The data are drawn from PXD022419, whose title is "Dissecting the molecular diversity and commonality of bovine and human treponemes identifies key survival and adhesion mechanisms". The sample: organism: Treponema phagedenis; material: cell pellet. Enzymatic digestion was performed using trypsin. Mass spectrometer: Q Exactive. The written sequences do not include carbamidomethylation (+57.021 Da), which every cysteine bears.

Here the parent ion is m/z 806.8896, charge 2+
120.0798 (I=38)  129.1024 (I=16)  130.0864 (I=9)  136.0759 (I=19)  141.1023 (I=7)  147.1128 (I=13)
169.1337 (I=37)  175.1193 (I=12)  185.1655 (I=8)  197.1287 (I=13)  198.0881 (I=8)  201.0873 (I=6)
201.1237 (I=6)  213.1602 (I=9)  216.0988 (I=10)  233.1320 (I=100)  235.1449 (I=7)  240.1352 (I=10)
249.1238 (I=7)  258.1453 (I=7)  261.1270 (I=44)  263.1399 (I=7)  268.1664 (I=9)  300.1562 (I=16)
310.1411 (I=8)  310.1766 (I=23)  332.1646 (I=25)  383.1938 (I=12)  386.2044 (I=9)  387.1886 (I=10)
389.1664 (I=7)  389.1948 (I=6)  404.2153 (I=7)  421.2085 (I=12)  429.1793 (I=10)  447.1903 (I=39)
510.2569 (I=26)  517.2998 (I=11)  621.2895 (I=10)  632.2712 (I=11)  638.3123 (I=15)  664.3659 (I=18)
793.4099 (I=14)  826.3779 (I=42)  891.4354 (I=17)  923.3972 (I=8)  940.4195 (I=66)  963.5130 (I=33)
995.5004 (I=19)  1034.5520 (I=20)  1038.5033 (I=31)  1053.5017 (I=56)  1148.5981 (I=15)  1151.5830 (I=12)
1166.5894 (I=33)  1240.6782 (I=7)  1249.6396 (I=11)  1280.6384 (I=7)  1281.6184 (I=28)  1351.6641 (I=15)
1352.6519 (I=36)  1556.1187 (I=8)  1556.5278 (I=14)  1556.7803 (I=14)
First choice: M(+15.99)IADLLNGMQAEYK
Conf.: confident
Runners-up: nothing close
Modifications: oxidation on M1; Calculated monoisotopic mass: 1611.7637 Da; Precursor mass error: +0.6 ppm; Share of listed intensity explained: 58%; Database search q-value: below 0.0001; Order not fixed by the main ion series: M1-I2, G8-M9, A11-E12
Labelled peaks: {"y_1-H2O": 129.1024, "y_1-NH3": 130.0864, "imm Y": 136.0759, "y_1": 147.1128, "b_2-CH4SO": 197.1287, "int(AE)": 201.0873, "a_2": 233.1320, "b_2": 261.1270, "b_3-CH4SO": 268.1664, "int(IAD)": 300.1562, "y_2": 310.1766, "b_3": 332.1646, "b_4-CH4SO": 383.1938, "y_3-H2O": 421.2085, "b_4-H2O": 429.1793, "b_4": 447.1903, "y_4": 510.2569, "y_5-NH3": 621.2895, "y_5": 638.3123, "y_7": 826.3779, "y_8-NH3": 923.3972, "y_8": 940.4195, "y_9": 1053.5017, "y_10": 1166.5894, "y_11": 1281.6184, "y_12": 1352.6519}
Another precursor seems to contribute: QSFTNAGLEFLQEK, charge 2, m/z 806.40; its peaks: b_2 216.0988, y_3 404.2153, y_4 517.2998, y_5 664.3659, y_6 793.4099, y_8 963.5130, y_9 1034.5520, y_10 1148.5981, y_11 1249.6396